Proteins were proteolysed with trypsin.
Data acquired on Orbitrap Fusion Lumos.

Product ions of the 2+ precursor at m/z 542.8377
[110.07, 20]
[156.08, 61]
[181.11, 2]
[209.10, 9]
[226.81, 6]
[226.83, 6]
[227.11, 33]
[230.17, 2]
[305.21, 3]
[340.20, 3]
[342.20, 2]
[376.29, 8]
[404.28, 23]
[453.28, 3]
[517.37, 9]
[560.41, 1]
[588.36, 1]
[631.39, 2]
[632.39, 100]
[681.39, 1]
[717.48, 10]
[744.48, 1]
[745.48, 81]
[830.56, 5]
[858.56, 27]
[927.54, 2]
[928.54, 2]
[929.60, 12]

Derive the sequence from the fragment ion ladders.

Neutral mass 1083.661 Da (precursor m/z 542.8377, 2+).

The y ions, taken from the C-terminus, build up from water plus a proton (19.018):
y1 156.08: +137.06 = H
y2 227.11: +71.03 = A
y3 340.20: +113.09 = L/I
y4 453.28: +113.08 = L/I
y6 681.39: +228.11 = perhaps D + L/I, or E + V, or M + P (order unknown)
Last y ion to MH+: 403.28 = V with the terminal +304.21

b series read N-terminus first; origin at a proton (1.007):
b1 404.28: +403.27 = V with the terminal +304.21
b2 517.37: +113.09 = L/I
b3 632.39: +115.02 = D
b4 745.48: +113.09 = L/I
b5 858.56: +113.08 = L/I
b6 929.60: +71.04 = A
Taking water and the last b ion from MH+ leaves 137.06 = H

The peptide assignment is [+304.2071]-VLDLIAH, for which the calculated mass is 1083.661 Da. Caveat: nothing in these steps tells L from I.

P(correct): 99%
Interpreted peaks: imm. H at 110.07, y1 at 156.08, y2-H2O at 209.10, y2 at 227.11, tag ion at 305.21, y3 at 340.20, internal-LDL at 342.20, a1 at 376.29, b1 at 404.28, y4 at 453.28, b2 at 517.37, b3 at 632.39, y6 at 681.39, a4 at 717.48, b4 at 745.48, a5 at 830.56, b5 at 858.56, b6 at 929.60